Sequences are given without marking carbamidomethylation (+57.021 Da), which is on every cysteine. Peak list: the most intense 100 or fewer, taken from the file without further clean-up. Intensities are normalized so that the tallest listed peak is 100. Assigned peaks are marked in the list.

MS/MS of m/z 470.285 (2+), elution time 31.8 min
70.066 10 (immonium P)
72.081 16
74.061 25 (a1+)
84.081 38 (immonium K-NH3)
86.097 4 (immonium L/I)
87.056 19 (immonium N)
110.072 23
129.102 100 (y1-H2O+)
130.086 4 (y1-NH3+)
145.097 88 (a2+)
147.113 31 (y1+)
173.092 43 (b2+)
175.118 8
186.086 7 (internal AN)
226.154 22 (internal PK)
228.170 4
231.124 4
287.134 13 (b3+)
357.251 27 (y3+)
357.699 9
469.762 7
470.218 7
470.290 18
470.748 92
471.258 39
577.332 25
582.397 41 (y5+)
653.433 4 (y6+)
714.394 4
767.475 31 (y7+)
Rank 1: TANAPKPLK, 99%
Chemical formula: C42H74N12O12 | Theoretical neutral mass: 938.5549 Da | Backbone bonds with an ion: 5 of 8 | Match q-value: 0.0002 | Source protein: NhaP-type Na+/H+ and K+/H+ antiporters (nhaP, Q88D53) | Residues: 154-162 | Taxon: Pseudomonas putida | Residues whose order the peaks leave open: T1-A2, P5-K6, P7-L8

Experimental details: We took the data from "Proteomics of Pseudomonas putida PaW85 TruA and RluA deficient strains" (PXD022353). Source organism: Pseudomonas putida KT2440. Sample conditions: strain: PaW85 (KT2440 isogenic); material: whole cells; genotype: wild type; medium: M9 glucose + casamino acids; time: mid-log phase. Enzyme used for proteolysis: trypsin. For these measurements the instrument was LTQ Orbitrap XL.